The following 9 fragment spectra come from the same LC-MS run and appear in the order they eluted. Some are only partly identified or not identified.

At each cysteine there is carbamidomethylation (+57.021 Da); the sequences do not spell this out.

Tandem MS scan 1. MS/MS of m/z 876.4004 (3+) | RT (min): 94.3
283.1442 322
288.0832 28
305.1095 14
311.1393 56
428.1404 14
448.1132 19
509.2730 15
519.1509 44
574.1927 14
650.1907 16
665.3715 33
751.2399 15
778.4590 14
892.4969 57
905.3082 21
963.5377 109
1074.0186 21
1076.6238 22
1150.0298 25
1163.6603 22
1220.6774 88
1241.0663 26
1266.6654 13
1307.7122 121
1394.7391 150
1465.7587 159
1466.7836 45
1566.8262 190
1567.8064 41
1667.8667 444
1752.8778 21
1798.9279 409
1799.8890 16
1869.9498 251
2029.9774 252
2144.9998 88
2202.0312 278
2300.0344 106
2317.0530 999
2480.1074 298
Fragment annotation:
- a2, 283.1442
- internal-N[+0.9840]GD, 288.0832
- b2, 311.1393
- internal-N[+0.9840]GDC, 448.1132
- y4, 509.2730
- y5, 665.3715
- y6, 778.4590
- y7, 892.4969
- y8, 963.5377
- y9, 1076.6238
- y22-H2O(2+), 1150.0298
- y10, 1163.6603
- y11, 1220.6774
- y12, 1307.7122
- y13, 1394.7391
- y15, 1566.8262
- y16, 1667.8667
- y17, 1798.9279
- y18, 1869.9498
- y19, 2029.9774
- y20, 2144.9998
- y21, 2202.0312
- y22-NH3, 2300.0344
- y22, 2317.0530
- y23, 2480.1074
Sequence: FYN[+0.9840]GDCAMTTASSGSLANIRQYAK [0.95]
Calculated monoisotopic mass: 2626.1792 Da
Share of listed intensity explained: 90%
Cleavages seen: 19 of 23
Precursor neutral mass: 2626.179 Da

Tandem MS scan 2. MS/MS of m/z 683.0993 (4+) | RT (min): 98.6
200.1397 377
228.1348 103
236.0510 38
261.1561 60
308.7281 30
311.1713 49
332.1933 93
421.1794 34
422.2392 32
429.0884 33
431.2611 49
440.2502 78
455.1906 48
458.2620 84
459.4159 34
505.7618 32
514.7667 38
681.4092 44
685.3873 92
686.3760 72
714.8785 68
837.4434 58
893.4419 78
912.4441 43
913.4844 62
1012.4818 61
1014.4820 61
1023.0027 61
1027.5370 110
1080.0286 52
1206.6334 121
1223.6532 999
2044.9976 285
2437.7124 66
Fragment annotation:
- a2, 200.1397
- b2, 228.1348
- y2, 261.1561
- internal-PVN, 311.1713
- y3, 332.1933
- y4, 431.2611
- internal-PN[+0.9840]GAN, 455.1906
- internal-IDTK, 458.2620
- y9-NH3(2+), 505.7618
- y6, 681.4092
- b6, 685.3873
- y8, 913.4844
- y19-NH3(2+), 1014.4820
- y19(2+), 1023.0027
- y9, 1027.5370
- y11-NH3, 1206.6334
- y11, 1223.6532
- y19, 2044.9976
Sequence: NIDTKLPN[+0.9840]GANYGFPVNTMHIVANK [0.75]; or NIDTKLPNGAN[+0.9840]YGFPVNTMHIVANK [0.10]
Precursor neutral mass: 2728.368 Da

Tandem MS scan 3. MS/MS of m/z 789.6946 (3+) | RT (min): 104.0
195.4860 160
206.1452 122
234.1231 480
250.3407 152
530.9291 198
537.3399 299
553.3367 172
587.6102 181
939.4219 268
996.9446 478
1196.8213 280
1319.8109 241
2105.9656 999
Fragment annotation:
- a2, 234.1231
- y14(2+), 939.4219
- y15(2+), 996.9446
- y16, 2105.9656
Sequence: NFLDYCREGFYN[+0.9840]NTIFHR [0.25]; or NFLDYCREGFYNN[+0.9840]TIFHR [0.25]
Precursor neutral mass: 2366.062 Da

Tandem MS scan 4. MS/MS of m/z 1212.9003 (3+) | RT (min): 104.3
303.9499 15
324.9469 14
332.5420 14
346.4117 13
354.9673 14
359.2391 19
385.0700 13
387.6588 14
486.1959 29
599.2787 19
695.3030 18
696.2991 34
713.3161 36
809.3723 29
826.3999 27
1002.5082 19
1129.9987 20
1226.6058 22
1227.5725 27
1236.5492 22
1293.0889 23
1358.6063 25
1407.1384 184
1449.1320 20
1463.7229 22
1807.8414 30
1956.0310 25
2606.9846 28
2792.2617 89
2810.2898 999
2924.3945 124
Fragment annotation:
- y3, 359.2391
- internal-QDQN, 486.1959
- b6-H2O, 695.3030
- b6-NH3, 696.2991
- b6, 713.3161
- b7-NH3, 809.3723
- b7, 826.3999
- y9, 1002.5082
- y19(2+), 1129.9987
- y11, 1226.6058
- y21(2+), 1236.5492
- y22(2+), 1293.0889
- y16, 1807.8414
- y25, 2924.3945
Sequence: VQDQNQIPELNVYQCGTYQ[+0.9840]MHSLSEAQDIAR [0.60]; or VQDQNQIPELNVYQ[+0.9840]CGTYQMHSLSEAQDIAR [0.10]; or VQDQNQIPELN[+0.9840]VYQCGTYQMHSLSEAQDIAR [0.10]
Precursor neutral mass: 3635.679 Da

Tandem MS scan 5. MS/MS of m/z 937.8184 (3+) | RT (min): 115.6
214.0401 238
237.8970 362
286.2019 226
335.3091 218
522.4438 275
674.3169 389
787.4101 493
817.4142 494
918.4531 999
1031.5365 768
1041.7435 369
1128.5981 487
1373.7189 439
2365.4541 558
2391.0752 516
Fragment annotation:
- b6, 674.3169
- b7, 787.4101
- y8, 817.4142
- y9, 918.4531
- y10, 1031.5365
- b10, 1128.5981
Sequence: MKDDAIIILDPVNQDVITDGLNN[+0.9840]GVK [0.50]; or MKDDAIIILDPVNQDVITDGLN[+0.9840]NGVK [0.10]
Precursor neutral mass: 2810.433 Da

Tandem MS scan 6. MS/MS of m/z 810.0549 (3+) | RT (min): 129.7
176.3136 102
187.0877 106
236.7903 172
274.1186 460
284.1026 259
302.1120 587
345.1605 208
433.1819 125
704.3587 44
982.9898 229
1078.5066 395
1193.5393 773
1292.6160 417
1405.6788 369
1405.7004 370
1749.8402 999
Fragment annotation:
- a2, 274.1186
- b2-H2O, 284.1026
- b2, 302.1120
- internal-MNV, 345.1605
- y11, 1078.5066
- y12, 1193.5393
- y13, 1292.6160
- y14, 1405.7004
- y17, 1749.8402
Sequence: DWYTLMNVIVN[+0.9840]GSASEADSARK [0.90]
Calculated monoisotopic mass: 2427.1376 Da
Share of listed intensity explained: 80%
Cleavages seen: 6 of 21
Precursor neutral mass: 2427.143 Da

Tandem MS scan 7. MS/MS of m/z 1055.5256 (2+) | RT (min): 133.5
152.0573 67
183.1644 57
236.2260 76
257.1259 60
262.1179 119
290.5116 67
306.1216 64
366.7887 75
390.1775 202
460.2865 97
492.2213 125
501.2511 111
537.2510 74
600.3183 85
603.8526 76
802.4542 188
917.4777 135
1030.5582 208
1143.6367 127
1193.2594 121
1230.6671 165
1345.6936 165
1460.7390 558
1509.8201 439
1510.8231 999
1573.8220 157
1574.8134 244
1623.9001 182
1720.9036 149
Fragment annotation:
- b2, 262.1179
- b3, 390.1775
- y4, 460.2865
- b4, 537.2510
- y8, 802.4542
- y9, 917.4777
- y10, 1030.5582
- y11, 1143.6367
- y12, 1230.6671
- y13, 1345.6936
- y14, 1460.7390
- y15, 1573.8220
- y15 M+1, 1574.8134
- y16, 1720.9036
Sequence: FNQFIN[+0.9840]DSLLDGAVDALTR [0.99]
Calculated monoisotopic mass: 2109.0378 Da
Share of listed intensity explained: 50%
Cleavages seen: 11 of 18
Precursor neutral mass: 2109.037 Da

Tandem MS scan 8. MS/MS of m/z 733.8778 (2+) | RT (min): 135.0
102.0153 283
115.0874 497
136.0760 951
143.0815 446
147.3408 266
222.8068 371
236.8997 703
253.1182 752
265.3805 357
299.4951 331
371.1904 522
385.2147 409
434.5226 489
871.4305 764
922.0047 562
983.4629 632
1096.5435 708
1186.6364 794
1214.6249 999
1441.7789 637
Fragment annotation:
- a1, 115.0874
- imm. Y, 136.0760
- b1, 143.0815
- y2, 253.1182
- b3, 371.1904
- b7, 871.4305
- y8, 983.4629
- y9, 1096.5435
- a10, 1186.6364
- b10, 1214.6249
Sequence: [+43.0058]-VLDICARFPVYA [0.40]
Precursor neutral mass: 1465.741 Da

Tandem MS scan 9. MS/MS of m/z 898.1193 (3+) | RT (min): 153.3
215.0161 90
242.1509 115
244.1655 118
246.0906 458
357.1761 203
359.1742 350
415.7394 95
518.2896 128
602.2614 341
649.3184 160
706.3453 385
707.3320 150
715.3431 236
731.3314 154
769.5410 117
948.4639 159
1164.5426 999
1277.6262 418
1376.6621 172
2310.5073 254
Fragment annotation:
- internal-LQ, 242.1509
- b2, 246.0906
- internal-LQD, 357.1761
- b3, 359.1742
- y4, 518.2896
- b5, 602.2614
- y5, 649.3184
- y6, 706.3453
- b6, 715.3431
- y8, 948.4639
- y10, 1164.5426
- y11, 1277.6262
Sequence: [+43.0058]-AMLQDIATLTGGTVISEEIGMELEK [0.40]
Precursor neutral mass: 2691.336 Da

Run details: This sample is of Salmonella enterica subsp. enterica serovar Typhimurium str. 14028S origin. The sample: strain: 14028s (NCTC 12023); genotype: wild type; material: whole cell lysate; treatment: growth temperature 20 °C; medium: LB medium. The protein sample was treated with trypsin for digestion. Acquisition was done on Q Exactive.